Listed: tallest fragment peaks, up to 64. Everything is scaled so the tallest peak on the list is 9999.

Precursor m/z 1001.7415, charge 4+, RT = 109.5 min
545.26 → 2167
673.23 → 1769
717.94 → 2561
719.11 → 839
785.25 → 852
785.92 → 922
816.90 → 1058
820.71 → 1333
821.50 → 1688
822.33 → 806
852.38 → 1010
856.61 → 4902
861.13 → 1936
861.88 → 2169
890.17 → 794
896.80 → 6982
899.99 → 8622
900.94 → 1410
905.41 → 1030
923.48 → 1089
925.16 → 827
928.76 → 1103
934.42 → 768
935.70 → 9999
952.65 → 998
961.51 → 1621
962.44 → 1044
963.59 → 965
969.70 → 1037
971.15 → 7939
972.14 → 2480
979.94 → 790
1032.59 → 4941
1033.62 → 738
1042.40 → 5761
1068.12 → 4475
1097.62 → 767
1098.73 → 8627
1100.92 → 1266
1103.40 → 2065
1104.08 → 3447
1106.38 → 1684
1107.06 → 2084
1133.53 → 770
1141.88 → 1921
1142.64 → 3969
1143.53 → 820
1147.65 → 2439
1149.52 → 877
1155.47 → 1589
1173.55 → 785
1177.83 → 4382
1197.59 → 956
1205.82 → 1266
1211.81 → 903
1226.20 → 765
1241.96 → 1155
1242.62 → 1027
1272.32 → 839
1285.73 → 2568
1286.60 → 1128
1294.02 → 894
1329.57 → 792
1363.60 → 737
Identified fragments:
y11: 1142.64
y18++: 856.61
y19++: 899.99
y20++: 935.70
y21++: 971.15
y23++: 1042.40
y24++: 1106.38
y26++: 1177.83
y27++: 1241.96
y28++: 1285.73
b3: 545.26
b7: 923.48
b11: 1363.60
b20++: 1068.12
y24-H2O++: 1097.62
b7-H2O: 905.41
b23-H2O++: 1173.55
b27-H2O++: 1329.57
y11 isotope: 1143.53
Suggested sequence: (tmt)-LDSPPPSPITEASEAAEAAAASAAAAVDAVEAGHWGGSSR
Confidence in the match: 0.90
Alternatives: none
Modifications: a TMT 6/10/11-plex tag on the N-terminus
Elemental formula: C168[13C]4H268N47[15N]O62
Calculated monoisotopic mass: 4002.9398 Da
Stretches of unproven order: L1-S3, P4-S7, P8-E11, A23-A29, V30-R40

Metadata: Organism(s): Sus scrofa domesticus. Experimental condition: material: lung tissue; tmt mix: control and hydrogen sulfide inhalation lung samples; fraction: fraction 4. Digestion was done with trypsin. Instrument: Orbitrap Fusion Lumos (fragmentation by CID). MS2 resolution: low (0.5 m/z tolerance).